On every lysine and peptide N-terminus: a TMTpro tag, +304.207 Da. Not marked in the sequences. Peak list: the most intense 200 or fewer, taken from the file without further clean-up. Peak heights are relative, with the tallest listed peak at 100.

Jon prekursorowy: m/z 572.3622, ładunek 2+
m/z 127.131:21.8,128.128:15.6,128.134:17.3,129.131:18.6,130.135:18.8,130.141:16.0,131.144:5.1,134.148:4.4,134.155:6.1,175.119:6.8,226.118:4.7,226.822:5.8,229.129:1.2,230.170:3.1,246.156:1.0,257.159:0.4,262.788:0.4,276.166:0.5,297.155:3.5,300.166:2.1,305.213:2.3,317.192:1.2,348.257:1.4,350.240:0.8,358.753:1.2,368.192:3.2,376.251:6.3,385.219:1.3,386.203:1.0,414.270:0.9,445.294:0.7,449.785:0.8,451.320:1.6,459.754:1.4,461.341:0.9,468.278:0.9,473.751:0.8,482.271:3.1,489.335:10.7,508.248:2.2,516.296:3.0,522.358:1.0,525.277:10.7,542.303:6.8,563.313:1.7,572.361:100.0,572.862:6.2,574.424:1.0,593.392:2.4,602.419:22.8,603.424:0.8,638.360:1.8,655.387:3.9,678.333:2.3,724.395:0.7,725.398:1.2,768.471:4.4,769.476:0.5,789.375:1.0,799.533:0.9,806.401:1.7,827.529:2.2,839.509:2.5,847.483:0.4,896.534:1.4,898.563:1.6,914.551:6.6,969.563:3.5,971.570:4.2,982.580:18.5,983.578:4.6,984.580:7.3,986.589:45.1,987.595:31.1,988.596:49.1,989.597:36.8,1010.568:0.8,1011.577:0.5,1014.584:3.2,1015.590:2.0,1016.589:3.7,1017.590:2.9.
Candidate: AILPQAAR
Reliability: confident, 99%
Runners-up: none
PTMs: only the fixed ones; Elemental formula: C45[13C]7H91N13[15N]2O13; Calculated mass: 1142.7096 Da; Intensity explained: 55%; Backbone bonds with an ion: 6 of 7; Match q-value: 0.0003; Measured neutral mass: 1142.710 Da
Annotation: y1 (175.119); y2 (246.156); y3 (317.192); y5 (542.303); y6 (655.387); y7 (768.471); b1 (376.251); b2 (489.335); b3 (602.419); b5 (827.529); b6 (898.563); y2-NH3 (229.129); y3-NH3 (300.166); y5-NH3 (525.277); y6-NH3 (638.360); a1 (348.257); a2 (461.341); a3 (574.424); a5 (799.533); prec^2+ (572.361); PQA internal (297.155); PQAA internal (368.192); tag ion (305.213); reporter ion (127.131); reporter ion (128.128); reporter ion (128.134); reporter ion (129.131); reporter ion (130.135); reporter ion (130.141); reporter ion (131.144); reporter ion (134.148); reporter ion (134.155); prec^2+ M+1 (572.862); b3 M+1 (603.424); y7 M+1 (769.476)

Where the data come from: The peptides come from proteins digested with trypsin. Acquisition instrument: Orbitrap Fusion Lumos.